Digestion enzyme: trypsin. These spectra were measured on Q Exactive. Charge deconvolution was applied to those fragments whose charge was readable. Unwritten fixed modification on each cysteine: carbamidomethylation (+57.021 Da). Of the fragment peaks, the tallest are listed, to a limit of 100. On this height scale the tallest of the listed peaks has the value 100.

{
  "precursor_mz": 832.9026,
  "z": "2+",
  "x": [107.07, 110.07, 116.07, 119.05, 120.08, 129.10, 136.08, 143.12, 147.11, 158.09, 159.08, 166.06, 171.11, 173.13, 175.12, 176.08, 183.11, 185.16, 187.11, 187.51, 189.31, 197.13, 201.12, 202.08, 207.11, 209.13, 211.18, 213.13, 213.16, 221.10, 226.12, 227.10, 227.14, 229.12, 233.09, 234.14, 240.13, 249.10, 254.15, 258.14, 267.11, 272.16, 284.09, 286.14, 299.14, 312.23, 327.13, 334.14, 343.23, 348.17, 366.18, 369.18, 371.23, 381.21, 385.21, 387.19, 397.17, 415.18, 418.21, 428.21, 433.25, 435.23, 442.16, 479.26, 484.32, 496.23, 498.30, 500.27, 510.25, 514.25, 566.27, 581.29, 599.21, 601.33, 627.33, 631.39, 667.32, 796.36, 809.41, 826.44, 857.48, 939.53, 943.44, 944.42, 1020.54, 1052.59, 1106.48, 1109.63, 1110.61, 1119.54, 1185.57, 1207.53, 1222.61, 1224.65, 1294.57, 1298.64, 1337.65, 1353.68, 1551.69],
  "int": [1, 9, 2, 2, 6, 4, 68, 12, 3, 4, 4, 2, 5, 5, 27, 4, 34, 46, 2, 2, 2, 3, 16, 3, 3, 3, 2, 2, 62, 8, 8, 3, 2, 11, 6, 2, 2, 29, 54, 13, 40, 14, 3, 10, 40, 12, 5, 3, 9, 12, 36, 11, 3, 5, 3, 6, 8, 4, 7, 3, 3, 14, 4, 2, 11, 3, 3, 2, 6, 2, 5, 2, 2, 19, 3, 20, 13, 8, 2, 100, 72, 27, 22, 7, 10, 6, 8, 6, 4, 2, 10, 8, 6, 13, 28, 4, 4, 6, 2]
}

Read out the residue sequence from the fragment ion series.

Taking the precursor at m/z 832.9026 with its charge of 2+, we get a neutral mass of 1663.791 Da.

y ions read from the C-terminal end; the starting point is water plus a proton (19.018):
y1 175.12: +156.10 = R
y3 435.23: +260.11 = a mass that would fit L/I + M(+15.99), or P + Y
y4 566.27: +131.04 = M
y5 667.32: +101.05 = T
y6 796.36: +129.04 = E
y7 943.44: +147.08 = F
y8 1106.48: +163.04 = Y
y9 1207.53: +101.05 = T
y10 1294.57: +87.04 = S
y 1551.69: +257.12 = a mass that would fit A + W, or E + K, or E + Q
Step from the final y ion to the whole peptide (MH+): 113.11 = L/I

Take a proton (1.007) as the start and read the b series from the N-terminus:
b2 201.12: +200.11 = a mass that would fit L/I + S, or T + V
b3 272.16: +71.04 = A
b4 371.23: +99.07 = V

From b 201.12, y 1551.69 and the neutral mass: 87.00 = S

From these steps alone: LSAVSTYFETM(260.11 Da)R. L is written for L/I.

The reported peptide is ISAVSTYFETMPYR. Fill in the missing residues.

PY accounts for the 260.11 gap (calc. 260.116).
Total: 1663.792 Da calculated, 1663.791 Da from the precursor.

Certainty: high
What each peak is:
136.08  immonium Y
254.15  b3-H2O
183.11  b2-H2O
1294.57  y10
175.12  y1
943.44  y7
201.12  b2
435.23  y3
272.16  b3
258.14  int SAV
667.32  y5
343.23  a4
1106.48  y8
1207.53  y9
796.36  y6
418.21  y3-NH3
120.08  immonium F
173.13  a2
566.27  y4
158.09  y1-NH3
371.23  b4
1551.69  y13
240.13  int SAV-H2O